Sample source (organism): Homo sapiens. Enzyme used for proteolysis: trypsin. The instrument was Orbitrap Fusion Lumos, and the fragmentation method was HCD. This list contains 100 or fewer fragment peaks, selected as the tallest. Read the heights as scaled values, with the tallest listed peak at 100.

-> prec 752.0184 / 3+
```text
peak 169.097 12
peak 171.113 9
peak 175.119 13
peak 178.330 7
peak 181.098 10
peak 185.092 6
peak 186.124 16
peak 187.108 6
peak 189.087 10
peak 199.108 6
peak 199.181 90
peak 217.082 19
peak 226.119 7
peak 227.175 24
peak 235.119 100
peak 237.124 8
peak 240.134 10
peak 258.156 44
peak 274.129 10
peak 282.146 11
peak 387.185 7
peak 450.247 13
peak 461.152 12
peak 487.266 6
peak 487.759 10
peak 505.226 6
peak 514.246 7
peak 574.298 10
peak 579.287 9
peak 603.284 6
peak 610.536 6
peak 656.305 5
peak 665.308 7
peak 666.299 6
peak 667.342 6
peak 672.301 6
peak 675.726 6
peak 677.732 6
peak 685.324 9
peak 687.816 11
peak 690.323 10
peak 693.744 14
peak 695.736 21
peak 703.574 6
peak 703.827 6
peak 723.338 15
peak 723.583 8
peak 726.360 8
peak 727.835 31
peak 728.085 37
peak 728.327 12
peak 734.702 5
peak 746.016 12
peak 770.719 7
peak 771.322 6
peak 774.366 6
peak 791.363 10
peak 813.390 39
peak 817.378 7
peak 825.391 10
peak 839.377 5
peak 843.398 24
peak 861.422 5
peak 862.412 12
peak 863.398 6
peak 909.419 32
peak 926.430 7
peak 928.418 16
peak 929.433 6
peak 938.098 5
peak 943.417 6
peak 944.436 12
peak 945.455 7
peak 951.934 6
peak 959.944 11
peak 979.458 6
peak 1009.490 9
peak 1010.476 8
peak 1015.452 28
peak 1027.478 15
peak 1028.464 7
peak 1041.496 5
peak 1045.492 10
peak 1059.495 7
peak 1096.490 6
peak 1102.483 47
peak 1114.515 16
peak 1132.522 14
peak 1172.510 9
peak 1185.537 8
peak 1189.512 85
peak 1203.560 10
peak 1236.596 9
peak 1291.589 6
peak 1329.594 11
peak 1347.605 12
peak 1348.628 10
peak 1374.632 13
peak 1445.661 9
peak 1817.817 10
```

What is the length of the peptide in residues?
Residues: 20.

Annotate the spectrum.
y1 (175.119) | y3 (450.247) | y4 (579.287) | y5 (726.360) | y6 (813.390) | y7 (928.418) | y8 (1015.452) | y9 (1102.483) | y10 (1189.512) | y11 (1374.632) | y11²⁺ (687.816) | y12 (1445.661) | y12²⁺ (723.338) | y14²⁺ (817.378) | y16²⁺ (909.419) | y17²⁺ (959.944) | y18²⁺ (1010.476) | b2 (235.119) | b6-H2O (603.284) | b7-H2O (690.323) | b8-H2O (791.363) | b9-H2O (862.412) | parent-H2O³⁺ (746.016) | int. TTPS (387.185)

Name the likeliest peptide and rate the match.
HPTTPSSTAK(+57.02)SSSDSFEQFR
Match probability: 0.90

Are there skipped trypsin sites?
None were missed.

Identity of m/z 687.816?
The m/z 687.816 peak is y11²⁺, meaning the last 11 residues (KSSSDSFEQFR), charge 2+.

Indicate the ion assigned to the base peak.
m/z 235.119 represents b2, namely the first 2 residues (HP), charge 1+.

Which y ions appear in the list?
y1, y3, y4, y5, y6, y7, y8, y9, y10, y11, y12, y14, y16, y17 and y18.